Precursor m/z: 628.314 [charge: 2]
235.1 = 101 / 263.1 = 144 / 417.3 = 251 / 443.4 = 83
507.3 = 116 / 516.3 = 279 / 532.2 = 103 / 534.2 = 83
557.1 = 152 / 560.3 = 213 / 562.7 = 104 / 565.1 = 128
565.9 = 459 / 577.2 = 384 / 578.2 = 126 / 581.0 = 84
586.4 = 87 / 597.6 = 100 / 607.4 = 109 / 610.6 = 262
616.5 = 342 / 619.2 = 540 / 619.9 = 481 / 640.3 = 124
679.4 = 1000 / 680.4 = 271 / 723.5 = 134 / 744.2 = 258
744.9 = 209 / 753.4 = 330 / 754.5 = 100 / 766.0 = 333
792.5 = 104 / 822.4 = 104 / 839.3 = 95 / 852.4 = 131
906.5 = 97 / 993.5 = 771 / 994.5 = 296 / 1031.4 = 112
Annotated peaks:
mz,ion
417.3,y3+ +LER
516.3,y4+ +V
679.4,y5+ +Y
792.5,y6+ +I
906.5,y7+ +N
993.5,y8+ +S
562.7,y9++ +M
263.1,b2+ +MM
577.2,b5+ +SNI
839.3,b7+ +YV
560.3,b5-NH3+
822.4,b7-NH3+
235.1,a2+
619.2,precursor-H2O++
578.2,b5+ isotope
680.4,y5+ isotope
994.5,y8+ isotope
Proposed peptides: {"MMSNIYVLER": "99%"}
Bonds covered: 7 of 9
From protein: Receptor-type tyrosine-protein phosphatase O (CGI_10004523, K1PXK6)
Protein's organism: Magallana gigas
Precursor neutral mass: 1254.613 Da
Order not fixed by the main ion series: L8-R10

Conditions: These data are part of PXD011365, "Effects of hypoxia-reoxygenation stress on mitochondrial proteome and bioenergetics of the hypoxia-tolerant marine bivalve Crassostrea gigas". Derived from Magallana gigas. Sample details: material: gill mitochondria; extract: phosphoprotein-enriched mitochondrial proteins. Digested with trypsin. Expect fragment mass errors of up to 0.5 m/z.